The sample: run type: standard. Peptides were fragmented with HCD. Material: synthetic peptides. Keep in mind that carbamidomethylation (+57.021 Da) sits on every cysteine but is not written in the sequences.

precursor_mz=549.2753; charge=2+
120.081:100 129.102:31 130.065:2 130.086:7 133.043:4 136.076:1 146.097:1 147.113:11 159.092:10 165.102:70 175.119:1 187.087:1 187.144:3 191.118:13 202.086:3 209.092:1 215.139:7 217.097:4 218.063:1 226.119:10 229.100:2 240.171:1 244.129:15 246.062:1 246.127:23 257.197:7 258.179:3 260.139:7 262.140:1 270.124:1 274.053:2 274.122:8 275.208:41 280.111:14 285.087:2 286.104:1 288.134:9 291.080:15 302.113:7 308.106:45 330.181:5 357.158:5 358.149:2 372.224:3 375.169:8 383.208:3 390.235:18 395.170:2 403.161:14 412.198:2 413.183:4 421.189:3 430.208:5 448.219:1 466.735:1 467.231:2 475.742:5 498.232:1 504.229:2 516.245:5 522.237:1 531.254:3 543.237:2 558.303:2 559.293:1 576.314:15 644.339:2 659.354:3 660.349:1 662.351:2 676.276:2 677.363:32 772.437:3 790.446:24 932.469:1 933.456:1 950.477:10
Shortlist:
1. FCITWDKK: confident
Elemental formula: C51H76N12O13S
Calculated mass: 1096.5376 Da
Matched intensity: 77%
Bond coverage: 7 of 7
Neutral mass: 1096.536 Da
Order not shown by the fragments: none
What each peak is: {"120.081": "immonium F", "129.102": "y1-18", "130.086": "y1-17", "133.043": "immonium C(cam)", "147.113": "y1", "159.092": "immonium W", "187.144": "IT-28 internal", "215.139": "IT internal", "244.129": "DK internal", "246.127": "CI-28 internal", "257.197": "y2-18", "258.179": "y2-17", "260.139": "TW-28 internal", "270.124": "TW-18 internal", "274.122": "CI internal", "275.208": "y2", "280.111": "a2", "288.134": "TW internal", "302.113": "WD internal", "308.106": "b2", "330.181": "y5-18^2+", "357.158": "CIT-18 internal", "372.224": "y3-18", "375.169": "CIT internal", "390.235": "y3", "403.161": "TWD internal", "421.189": "b3", "430.208": "WDK internal", "466.735": "y7-18^2+", "467.231": "y7-17^2+", "475.742": "y7^2+", "504.229": "b4-18", "516.245": "ITWD internal", "522.237": "b4", "531.254": "TWDK internal", "558.303": "y4-18", "559.293": "y4-17", "576.314": "y4", "659.354": "y5-18", "677.363": "y5", "772.437": "y6-18", "790.446": "y6", "932.469": "y7-18", "933.456": "y7-17", "950.477": "y7"}